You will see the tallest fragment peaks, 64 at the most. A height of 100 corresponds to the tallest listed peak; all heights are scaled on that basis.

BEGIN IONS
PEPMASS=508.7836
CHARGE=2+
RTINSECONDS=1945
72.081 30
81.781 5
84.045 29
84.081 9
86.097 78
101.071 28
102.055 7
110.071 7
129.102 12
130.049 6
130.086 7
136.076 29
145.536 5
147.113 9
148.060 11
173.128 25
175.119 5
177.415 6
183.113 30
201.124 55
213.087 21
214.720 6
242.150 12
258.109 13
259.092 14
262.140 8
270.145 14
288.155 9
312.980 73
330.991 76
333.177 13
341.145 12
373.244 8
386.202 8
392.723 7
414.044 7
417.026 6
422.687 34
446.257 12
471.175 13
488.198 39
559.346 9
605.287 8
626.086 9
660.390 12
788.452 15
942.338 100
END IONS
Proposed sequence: EVQTILADK (confidence 0.99)
Modifications: none; Molecular formula: C44H77N11O16; Monoisotopic mass: 1015.5550 Da; Precursor error: -2.3 ppm; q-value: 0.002; Source protein: 40S ribosomal protein S4 (GSPATT00037070001, A0CBX0); Residues: 83-91; Order not fixed by the main ion series: E1-V2
Fragment annotation: 72.081 -> imm. V, 84.045 -> imm. E-18, 84.081 -> imm. K-17, 86.097 -> imm. L/I, 101.071 -> imm. Q, 102.055 -> a1, 129.102 -> y1-18, 130.086 -> y1-17, 147.113 -> y1, 201.124 -> a2, 262.140 -> y2, 333.177 -> y3, 446.257 -> y4, 559.346 -> y5, 660.390 -> y6, 788.452 -> y7

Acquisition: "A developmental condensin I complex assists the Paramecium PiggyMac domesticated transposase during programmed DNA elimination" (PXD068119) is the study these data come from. The sample comes from Paramecium tetraurelia. The study asks how the Paramecium PiggyMac (Pgm) domesticated transposase and its PgmL partners are targeted during programmed DNA elimination. Proximity labelling proteomes of Pgm and PgmL4a revealed condensin I subunits, and immunoprecipitations of a developmental condensin tested its physical links to the cleavage machinery. Enzyme used for proteolysis: trypsin. Instrument for these spectra: timsTOF Pro 2.